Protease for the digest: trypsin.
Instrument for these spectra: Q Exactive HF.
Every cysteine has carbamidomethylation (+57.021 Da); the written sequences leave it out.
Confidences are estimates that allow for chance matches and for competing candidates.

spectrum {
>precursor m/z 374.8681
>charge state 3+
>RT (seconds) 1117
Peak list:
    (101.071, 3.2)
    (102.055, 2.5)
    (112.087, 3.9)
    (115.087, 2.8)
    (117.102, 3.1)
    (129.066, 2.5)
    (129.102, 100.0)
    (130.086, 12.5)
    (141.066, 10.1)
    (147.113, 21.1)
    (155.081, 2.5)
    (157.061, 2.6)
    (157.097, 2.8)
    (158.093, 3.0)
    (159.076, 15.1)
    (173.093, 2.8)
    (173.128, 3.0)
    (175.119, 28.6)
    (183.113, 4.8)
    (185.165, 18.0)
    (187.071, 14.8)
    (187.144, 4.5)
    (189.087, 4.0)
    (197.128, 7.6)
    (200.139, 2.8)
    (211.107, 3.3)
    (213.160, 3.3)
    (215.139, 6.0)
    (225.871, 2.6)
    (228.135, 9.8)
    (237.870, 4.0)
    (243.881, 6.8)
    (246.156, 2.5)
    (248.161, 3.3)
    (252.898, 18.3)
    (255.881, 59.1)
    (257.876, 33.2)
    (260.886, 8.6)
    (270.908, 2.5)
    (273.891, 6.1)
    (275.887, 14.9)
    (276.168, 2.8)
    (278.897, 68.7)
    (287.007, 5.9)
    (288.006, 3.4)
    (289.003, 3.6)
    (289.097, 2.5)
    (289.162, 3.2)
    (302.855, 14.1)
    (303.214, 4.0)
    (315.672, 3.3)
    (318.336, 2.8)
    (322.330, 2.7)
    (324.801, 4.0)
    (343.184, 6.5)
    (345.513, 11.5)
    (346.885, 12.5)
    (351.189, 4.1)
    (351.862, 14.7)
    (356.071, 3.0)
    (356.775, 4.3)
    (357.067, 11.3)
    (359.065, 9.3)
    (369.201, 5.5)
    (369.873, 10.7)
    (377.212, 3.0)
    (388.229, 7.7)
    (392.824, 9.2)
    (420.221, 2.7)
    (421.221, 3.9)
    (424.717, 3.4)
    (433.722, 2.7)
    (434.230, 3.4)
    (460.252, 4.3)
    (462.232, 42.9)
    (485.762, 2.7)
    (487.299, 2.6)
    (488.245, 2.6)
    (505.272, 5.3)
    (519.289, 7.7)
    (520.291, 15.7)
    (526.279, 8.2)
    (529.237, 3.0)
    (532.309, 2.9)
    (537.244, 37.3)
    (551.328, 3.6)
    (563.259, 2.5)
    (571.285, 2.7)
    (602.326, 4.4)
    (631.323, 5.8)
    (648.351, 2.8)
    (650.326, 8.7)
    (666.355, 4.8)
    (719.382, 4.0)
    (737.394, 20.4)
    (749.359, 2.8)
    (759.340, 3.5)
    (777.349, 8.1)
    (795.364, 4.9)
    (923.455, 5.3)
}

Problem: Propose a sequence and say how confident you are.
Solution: {"AKGEADRFTK": "99%"}

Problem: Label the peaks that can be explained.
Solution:
E immonium 102.055
R-NH3 immonium 112.087
y_1-H2O+ 129.102
y_1-NH3+ 130.086
y_1+ 147.113
b_2-NH3+ 183.113
b_2+ 200.139
y_2+ 248.161
y_4++ 276.168
y_9+++ 351.189
y_6++ 369.201
y_7-H2O++ 424.717
y_7++ 433.722
y_8++ 462.232
y_9++ 526.279
y_4+ 551.328
y_5-H2O+ 648.351
y_5+ 666.355
y_6-H2O+ 719.382
y_6+ 737.394
y_8+ 923.455